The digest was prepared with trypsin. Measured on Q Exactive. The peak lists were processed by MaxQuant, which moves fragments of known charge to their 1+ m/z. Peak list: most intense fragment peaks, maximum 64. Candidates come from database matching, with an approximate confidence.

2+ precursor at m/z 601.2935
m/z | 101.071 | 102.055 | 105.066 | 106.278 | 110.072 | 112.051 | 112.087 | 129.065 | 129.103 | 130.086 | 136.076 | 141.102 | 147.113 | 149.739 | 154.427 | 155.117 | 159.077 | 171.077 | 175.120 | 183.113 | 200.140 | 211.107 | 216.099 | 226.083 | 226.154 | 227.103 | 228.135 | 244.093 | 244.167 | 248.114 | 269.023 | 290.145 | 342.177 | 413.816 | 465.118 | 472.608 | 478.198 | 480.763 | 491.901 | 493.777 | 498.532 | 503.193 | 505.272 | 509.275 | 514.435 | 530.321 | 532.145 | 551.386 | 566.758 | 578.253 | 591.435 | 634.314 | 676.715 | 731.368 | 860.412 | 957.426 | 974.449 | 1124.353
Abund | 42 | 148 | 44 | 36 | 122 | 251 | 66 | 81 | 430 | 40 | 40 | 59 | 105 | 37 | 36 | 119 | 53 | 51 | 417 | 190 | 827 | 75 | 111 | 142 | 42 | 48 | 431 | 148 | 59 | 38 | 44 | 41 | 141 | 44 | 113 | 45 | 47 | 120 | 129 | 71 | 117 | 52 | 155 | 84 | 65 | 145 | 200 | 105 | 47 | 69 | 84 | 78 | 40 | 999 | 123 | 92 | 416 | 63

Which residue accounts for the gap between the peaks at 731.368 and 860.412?
The two peaks differ by 129.044; this matches glutamate (E), residue mass 129.043.

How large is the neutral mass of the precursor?
That works out to 1200.572 Da: (m/z − 1.00728) × 2.

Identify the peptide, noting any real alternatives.
* NLNEPESKDR, high, 99%

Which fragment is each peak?
102.055 -> immonium E, 112.087 -> immonium R-NH3, 175.120 -> y1, 200.140 -> a2, 211.107 -> b2-NH3, 216.099 -> internal NE-CO, 226.083 -> internal NE-H2O, 227.103 -> internal EP, 228.135 -> b2, 244.093 -> internal NE, 290.145 -> y2, 342.177 -> b3, 505.272 -> y4, 634.314 -> y5, 731.368 -> y6, 860.412 -> y7, 957.426 -> y8-NH3, 974.449 -> y8

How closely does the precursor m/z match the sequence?
Taking 601.2940 as the calculated m/z, the error equals -0.9 ppm.

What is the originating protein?
Serine/threonine-protein kinase MARK2 (MARK2, Q7KZI7), residues 655 to 664.

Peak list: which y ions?
y1, y2, y4, y5, y6, y7 and y8.